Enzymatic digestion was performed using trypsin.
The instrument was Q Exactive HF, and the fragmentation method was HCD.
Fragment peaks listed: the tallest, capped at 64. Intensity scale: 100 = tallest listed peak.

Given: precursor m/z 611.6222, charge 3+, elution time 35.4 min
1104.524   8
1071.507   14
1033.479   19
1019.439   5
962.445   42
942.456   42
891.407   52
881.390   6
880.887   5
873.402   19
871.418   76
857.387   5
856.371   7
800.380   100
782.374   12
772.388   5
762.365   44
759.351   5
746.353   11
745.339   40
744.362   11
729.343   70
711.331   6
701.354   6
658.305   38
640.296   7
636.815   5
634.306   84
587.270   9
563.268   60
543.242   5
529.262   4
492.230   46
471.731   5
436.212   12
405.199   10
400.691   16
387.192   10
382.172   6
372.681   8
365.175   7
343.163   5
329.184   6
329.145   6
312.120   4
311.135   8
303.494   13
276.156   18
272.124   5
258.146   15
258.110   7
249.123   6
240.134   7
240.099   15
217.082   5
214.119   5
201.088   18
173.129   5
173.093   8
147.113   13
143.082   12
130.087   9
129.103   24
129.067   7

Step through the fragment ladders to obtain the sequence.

Precursor (3+) at m/z 611.6222: neutral mass 1831.845 Da.

Take water plus a proton (19.018) as the start and read the y series from the C-terminus:
y1 147.113: +128.095 = K
y2 276.156: +129.043 = E
y3 405.199: +129.043 = E
y4 492.230: +87.031 = S
y5 563.268: +71.038 = A
y6 634.306: +71.038 = A
y7 762.365: +128.059 = Q
y8 891.407: +129.042 = E
y9 962.445: +71.038 = A
y10 1033.479: +71.034 = A
y11 1104.524: +71.045 = A
Spacing between the final y ion and MH+: 728.33 = residues left unassigned

The b ladder begins at 1.007 (a proton) and is read from the N-terminus:
b2 258.146: +257.139 = a gap that could be E + K, or R + T
b3 329.184: +71.038 = A
b5 587.270: +258.086 = a gap consistent with E + E
b6 658.305: +71.035 = A
b7 729.343: +71.038 = A
b8 800.380: +71.037 = A
b9 871.418: +71.038 = A
b10 942.456: +71.038 = A
b11 1071.507: +129.051 = E

Together the steps give (257.139 Da)A(258.086 Da)AAAAAEQAASEEK, with each open stretch written as its mass.

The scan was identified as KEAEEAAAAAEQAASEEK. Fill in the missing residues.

Gap 257.139 -> KE (257.138)
Gap 258.086 -> EE (258.085)
Whole peptide: calculated 1831.844 Da, measured 1831.845.

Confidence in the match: almost certain, 99%
Peaks accounted for: 129.10 (y1-H2O), 130.09 (y1-NH3), 143.08 (internal AA), 147.11 (y1), 173.09 (internal EA-CO), 201.09 (internal EA), 214.12 (internal AAA), 217.08 (internal SE), 240.10 (internal EQ-H2O), 240.13 (b2-H2O), 258.11 (internal EQ), 258.15 (b2), 272.12 (internal EAA), 276.16 (y2), 311.14 (internal AEQ-H2O), 329.15 (internal AEQ), 329.18 (b3), 343.16 (internal EAAA), 365.18 (b7++), 372.68 (y7-H2O++), 387.19 (y3-H2O), 400.69 (b8++), 405.20 (y3), 436.21 (b9++), 471.73 (b10++), 492.23 (y4), 563.27 (y5), 587.27 (b5), 634.31 (y6), 640.30 (b6-H2O), 658.31 (b6), 711.33 (b7-H2O), 729.34 (b7), 745.34 (y7-NH3), 762.37 (y7), 772.39 (a8), 782.37 (b8-H2O), 800.38 (b8), 871.42 (b9), 873.40 (y8-H2O), 891.41 (y8), 942.46 (b10), 962.45 (y9), 1033.48 (y10), 1071.51 (b11), 1104.52 (y11)